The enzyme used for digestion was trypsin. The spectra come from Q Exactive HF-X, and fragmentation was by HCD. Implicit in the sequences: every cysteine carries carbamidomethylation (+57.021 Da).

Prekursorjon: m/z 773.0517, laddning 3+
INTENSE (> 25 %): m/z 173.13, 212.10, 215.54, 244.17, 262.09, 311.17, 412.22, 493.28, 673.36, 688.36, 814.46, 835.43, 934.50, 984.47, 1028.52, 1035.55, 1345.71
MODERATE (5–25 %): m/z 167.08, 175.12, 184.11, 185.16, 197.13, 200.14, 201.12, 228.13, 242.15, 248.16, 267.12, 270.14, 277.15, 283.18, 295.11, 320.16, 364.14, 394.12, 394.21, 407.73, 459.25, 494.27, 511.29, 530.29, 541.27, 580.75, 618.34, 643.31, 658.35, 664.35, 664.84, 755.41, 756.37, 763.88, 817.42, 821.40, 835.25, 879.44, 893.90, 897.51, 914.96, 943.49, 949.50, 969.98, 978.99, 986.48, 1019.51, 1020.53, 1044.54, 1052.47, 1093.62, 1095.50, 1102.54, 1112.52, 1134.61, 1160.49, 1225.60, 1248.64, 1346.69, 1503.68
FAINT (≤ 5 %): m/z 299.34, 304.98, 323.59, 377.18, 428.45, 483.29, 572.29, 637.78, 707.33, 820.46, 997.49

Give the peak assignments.
175.12	y1
262.09	b2
407.73	y7++
580.75	b10++
618.34	y5
814.46	y7
879.44	y15++
914.96	y16++
943.49	y8
969.98	y17-H2O++
978.99	y17++
1019.51	y18-H2O++
1028.52	y18++
1044.54	y9
1160.49	b10
1503.68	b13

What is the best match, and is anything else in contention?
TCVQAGEREEITEPVVCALR
ID confidence: high
Other candidates: none

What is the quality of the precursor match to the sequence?
By calculation the m/z is 773.0473, which means an error of +5.6 ppm.